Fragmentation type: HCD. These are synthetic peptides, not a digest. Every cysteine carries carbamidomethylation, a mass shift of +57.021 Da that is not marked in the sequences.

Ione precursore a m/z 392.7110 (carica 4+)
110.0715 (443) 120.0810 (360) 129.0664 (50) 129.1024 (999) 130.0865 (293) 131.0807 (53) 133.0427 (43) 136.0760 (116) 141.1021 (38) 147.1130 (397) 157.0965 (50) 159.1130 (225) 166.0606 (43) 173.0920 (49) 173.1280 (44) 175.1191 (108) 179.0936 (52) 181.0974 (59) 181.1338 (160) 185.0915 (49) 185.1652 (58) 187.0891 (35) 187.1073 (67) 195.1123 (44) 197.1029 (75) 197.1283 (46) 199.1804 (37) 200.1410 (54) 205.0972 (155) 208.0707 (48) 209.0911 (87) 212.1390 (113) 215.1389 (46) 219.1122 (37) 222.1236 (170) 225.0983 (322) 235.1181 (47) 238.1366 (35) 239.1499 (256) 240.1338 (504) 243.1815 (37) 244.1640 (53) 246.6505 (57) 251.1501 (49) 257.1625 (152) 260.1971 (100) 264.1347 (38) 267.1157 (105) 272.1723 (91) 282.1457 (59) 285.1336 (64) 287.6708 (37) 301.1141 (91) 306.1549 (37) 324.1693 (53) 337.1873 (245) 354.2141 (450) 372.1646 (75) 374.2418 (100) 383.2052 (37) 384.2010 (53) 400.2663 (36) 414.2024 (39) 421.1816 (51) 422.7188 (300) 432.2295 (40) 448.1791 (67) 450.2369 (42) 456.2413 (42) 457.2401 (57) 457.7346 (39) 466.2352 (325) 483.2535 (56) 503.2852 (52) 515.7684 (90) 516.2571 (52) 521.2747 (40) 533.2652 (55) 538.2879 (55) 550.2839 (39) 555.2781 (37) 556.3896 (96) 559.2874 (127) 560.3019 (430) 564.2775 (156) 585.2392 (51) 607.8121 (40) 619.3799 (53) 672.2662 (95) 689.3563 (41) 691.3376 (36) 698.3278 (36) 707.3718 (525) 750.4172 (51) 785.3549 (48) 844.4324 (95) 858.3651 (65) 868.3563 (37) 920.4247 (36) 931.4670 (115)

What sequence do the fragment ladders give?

At charge 4+, a precursor m/z of 392.7110 gives a neutral mass of 1566.815 Da.

y series read C-terminus first; origin at water plus a proton (19.018):
y1 147.1130: +128.0952 = K
y2 260.1971: +113.0841 = L/I
y3 374.2418: +114.0447 = N
y4 503.2852: +129.0434 = E
y5 560.3019: +57.0167 = G
y6 707.3718: +147.0699 = F
y7 844.4324: +137.0606 = H
y8 931.4670: +87.0346 = S
MH+ exceeds the last y ion by 636.36, corresponding to a gap (residues unknown)

b series from the N-terminal end, starting value H+ (1.007):
b2 257.1625: +256.1552 = a gap that could be K + Q
b3 354.2141: +97.0516 = P

Joining the ladders at b 354.2141 and y 931.4670: 283.15 = a gap that could be P + W

From these steps alone: <gap 256.1552>P<gap 283.15>SHFGENLK. Mass does not tell L from I, so L stands for either.

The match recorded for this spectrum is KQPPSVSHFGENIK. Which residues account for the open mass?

- KQ: calculated 256.154, observed 256.1552
- PSV: calculated 283.153, observed 283.15
The peptide's calculated mass is 1566.815 Da.

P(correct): 99%
Peak annotations:
110.07	imm(H)
120.08	b2-H2O++
129.10	y1-H2O
130.09	y1-NH3
147.11	y1
157.10	internal PS-CO
159.11	internal SV-CO
185.09	internal PS
187.11	internal SV
195.11	internal PP
197.10	internal SH-CO
205.10	internal FG
225.10	internal SH
239.15	b2-H2O
240.13	b2-NH3
257.16	b2
260.20	y2
282.15	y7+++
285.13	internal HF
301.11	internal GEN
306.15	internal VSH-H2O
324.17	internal VSH
337.19	b3-NH3
354.21	b3
372.16	internal SHF
374.24	y3
414.20	y7-NH3++
422.72	y7++
466.24	y8++
503.29	y4
515.77	y9++
521.27	b5-NH3
550.28	y10-H2O++
559.29	y10++
560.30	y5
607.81	y11++
689.36	y6-H2O
707.37	y6
844.43	y7
931.47	y8